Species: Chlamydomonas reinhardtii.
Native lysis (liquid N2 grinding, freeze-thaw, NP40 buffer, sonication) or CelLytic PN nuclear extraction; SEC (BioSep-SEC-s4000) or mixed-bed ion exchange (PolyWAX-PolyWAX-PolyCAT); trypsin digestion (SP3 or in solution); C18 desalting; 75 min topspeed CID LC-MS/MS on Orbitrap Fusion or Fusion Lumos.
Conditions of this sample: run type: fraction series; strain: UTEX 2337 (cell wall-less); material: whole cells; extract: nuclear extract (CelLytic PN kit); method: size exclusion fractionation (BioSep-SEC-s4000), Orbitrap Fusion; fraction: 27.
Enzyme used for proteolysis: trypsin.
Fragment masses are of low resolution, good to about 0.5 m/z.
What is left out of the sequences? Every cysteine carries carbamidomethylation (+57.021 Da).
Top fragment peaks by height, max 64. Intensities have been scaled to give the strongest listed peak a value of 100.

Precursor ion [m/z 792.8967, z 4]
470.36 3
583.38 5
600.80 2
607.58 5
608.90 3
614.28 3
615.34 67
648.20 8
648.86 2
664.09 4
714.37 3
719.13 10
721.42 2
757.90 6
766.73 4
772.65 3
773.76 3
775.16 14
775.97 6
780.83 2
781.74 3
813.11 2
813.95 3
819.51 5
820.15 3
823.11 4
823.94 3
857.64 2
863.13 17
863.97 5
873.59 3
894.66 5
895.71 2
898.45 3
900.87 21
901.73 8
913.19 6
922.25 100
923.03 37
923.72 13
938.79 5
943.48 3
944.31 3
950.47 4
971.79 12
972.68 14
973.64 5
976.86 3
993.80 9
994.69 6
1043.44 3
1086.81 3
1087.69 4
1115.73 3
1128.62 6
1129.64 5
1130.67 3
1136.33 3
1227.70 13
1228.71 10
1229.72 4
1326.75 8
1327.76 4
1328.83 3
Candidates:
1. LGADIIMALDDVVPTTTNDPARFEEATHR	0.99
Modifications: none
Molecular formula: C136H218N38O47S
Calculated monoisotopic mass: 3167.5557 Da
Error: +0.6 ppm
Bonds covered: 9 of 28
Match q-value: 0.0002
Residues the ladder does not order: L1-I5, A8-L9, T16-R29
Interpreted peaks: 470.36 = b5 | 583.38 = b6 | 615.34 = y16^3 | 714.37 = b7 | 823.11 = y14^2 | 863.13 = y23^3 | 873.59 = y15^2 | 898.45 = b9 | 900.87 = y24^3 | 922.25 = y16^2 | 971.79 = y17^2 | 1128.62 = b11 | 1129.64 = b11 iso1 | 1227.70 = b12 | 1228.71 = b12 iso1 | 1326.75 = b13 | 1327.76 = b13 iso1